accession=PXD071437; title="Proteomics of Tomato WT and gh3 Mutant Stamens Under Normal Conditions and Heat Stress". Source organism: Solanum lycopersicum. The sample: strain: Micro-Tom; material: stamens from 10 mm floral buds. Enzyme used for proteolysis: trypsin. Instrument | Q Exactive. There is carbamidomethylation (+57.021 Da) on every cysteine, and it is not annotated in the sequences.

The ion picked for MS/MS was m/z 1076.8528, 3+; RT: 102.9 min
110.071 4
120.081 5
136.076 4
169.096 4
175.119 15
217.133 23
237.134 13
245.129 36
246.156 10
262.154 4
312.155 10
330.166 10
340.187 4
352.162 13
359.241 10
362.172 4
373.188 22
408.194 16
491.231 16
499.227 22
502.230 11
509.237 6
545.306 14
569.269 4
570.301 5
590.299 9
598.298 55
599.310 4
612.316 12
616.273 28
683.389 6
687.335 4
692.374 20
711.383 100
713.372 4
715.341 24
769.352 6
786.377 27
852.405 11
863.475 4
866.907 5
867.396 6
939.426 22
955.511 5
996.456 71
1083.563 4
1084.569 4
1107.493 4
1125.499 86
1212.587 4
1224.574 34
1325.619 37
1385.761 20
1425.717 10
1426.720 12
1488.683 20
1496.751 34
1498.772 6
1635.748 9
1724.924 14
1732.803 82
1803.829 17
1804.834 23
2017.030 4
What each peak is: [(175.119, "y1"), (246.156, "y2"), (359.241, "y3"), (545.306, "y5"), (692.374, "y6"), (852.405, "y7"), (939.426, "y8"), (996.456, "y9"), (1125.499, "y10"), (1224.574, "y11"), (1325.619, "y12"), (1488.683, "y13"), (1635.748, "y14"), (1732.803, "y15"), (866.907, "y15^2"), (1803.829, "y16"), (237.134, "b2"), (352.162, "b3"), (499.227, "b4"), (598.298, "b5"), (711.383, "b6"), (955.511, "b8"), (1083.563, "b9"), (1425.717, "b12"), (1496.751, "b13"), (1107.493, "y10-H2O"), (570.301, "a5"), (683.389, "a6"), (169.096, "internal AP"), (217.133, "internal PF-CO"), (245.129, "internal PF"), (312.155, "internal TVE-H2O"), (330.166, "internal TVE"), (362.172, "internal DFV"), (373.188, "internal PFQ"), (408.194, "internal PFY"), (502.230, "internal PFQE"), (509.237, "internal PFYT"), (616.273, "internal PFQEN"), (715.341, "internal PFQENV"), (110.071, "immonium H"), (120.081, "immonium F"), (136.076, "immonium Y"), (1084.569, "b9+i"), (1426.720, "b12+i"), (1804.834, "y16+i")]
Proposed sequence: VHDFVIPFQENVAPFYTVEGSCFGELAR
P(correct): 0.99
Mods: only the fixed ones; Monoisotopic mass: 3227.5386 Da; Error: -0.6 ppm; Explained intensity: 86%; Backbone bonds with an ion: 22 of 27; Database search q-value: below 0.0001; Protein match: Uncharacterized protein (LOC101260931, A0A3Q7G465); Organism: Solanum lycopersicum; Neutral mass: 3227.537 Da